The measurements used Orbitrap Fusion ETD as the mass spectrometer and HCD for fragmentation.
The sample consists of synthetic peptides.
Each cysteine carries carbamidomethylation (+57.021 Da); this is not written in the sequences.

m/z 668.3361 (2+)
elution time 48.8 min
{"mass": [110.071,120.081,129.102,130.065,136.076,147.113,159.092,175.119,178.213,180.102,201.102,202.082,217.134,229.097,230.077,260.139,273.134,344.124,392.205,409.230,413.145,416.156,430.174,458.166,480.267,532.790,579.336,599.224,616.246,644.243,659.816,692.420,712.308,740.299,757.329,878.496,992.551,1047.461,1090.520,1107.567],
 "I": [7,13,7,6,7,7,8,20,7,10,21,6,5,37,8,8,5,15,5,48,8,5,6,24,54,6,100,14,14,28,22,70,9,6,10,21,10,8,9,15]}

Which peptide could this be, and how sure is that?
(ac)-WDNWIVAPHR (confidence 90%)

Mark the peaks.
175.119  y1
409.230  y3
480.267  y4
579.336  y5
692.420  y6
878.496  y7
1107.567  y9
229.097  b1
344.124  b2
458.166  b3
644.243  b4
757.329  b5
392.205  y3-NH3
740.299  b5-NH3
201.102  a1
430.174  a3
616.246  a4
659.816  parent-NH3++
202.082  DN-CO internal
230.077  DN internal
416.156  DNW internal
110.071  imm(H)
159.092  imm(W)

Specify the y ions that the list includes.
y1, y3, y4, y5, y6, y7 and y9.

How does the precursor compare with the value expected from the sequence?
The error is +4.2 ppm, given a calculated m/z of 668.3333.

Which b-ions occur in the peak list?
b1, b2, b3, b4 and b5.

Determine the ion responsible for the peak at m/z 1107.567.
The identity of the m/z 1107.567 peak is y9: the last 9 residues (DNWIVAPHR), charge 1+.